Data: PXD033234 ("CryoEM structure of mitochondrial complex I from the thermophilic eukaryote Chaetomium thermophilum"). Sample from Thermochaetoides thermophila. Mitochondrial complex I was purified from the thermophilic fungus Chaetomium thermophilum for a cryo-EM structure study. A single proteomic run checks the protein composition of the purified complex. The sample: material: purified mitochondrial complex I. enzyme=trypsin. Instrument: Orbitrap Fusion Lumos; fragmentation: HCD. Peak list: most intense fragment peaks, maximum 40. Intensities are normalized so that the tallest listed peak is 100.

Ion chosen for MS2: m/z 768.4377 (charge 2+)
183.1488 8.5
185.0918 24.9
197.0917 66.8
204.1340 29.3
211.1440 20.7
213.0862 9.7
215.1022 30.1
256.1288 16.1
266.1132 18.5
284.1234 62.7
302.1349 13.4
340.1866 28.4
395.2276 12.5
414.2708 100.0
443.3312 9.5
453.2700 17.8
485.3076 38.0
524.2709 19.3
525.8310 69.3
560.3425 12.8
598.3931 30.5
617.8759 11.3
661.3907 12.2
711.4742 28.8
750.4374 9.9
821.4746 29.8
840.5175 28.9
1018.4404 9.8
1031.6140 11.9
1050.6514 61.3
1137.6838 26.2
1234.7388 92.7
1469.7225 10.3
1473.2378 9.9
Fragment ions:
ion	m/z
y2 +GK	204.13
y4 +PL	414.27
y5 +A	485.31
y6 +L	598.39
y7 +I	711.47
y8 +E	840.52
y10 +PL	1050.65
y10²⁺	525.83
y11 +S	1137.68
y12 +P	1234.74
y12²⁺	617.88
y13²⁺ +S	661.39
b2 +(+42.01)-AT	215.10
b3 +S	302.13
y11-H2O²⁺	560.34
b2-H2O	197.09
b3-H2O	284.12
internal PL-CO	183.15
internal SP	185.09
internal PL	211.14
internal PLE	340.19
internal PSPL	395.23
internal PLEI	453.27
internal PSPLE	524.27
Suggested sequence: (+42.01)-ATSPSPLEILAPLGK
Estimated probability: 99%
Lower-ranked matches: none close
Mods: acetylation on the N-terminus | Formula: C70H118N16O22 | Mass error: +0.1 ppm | Cleavages seen: 10 of 14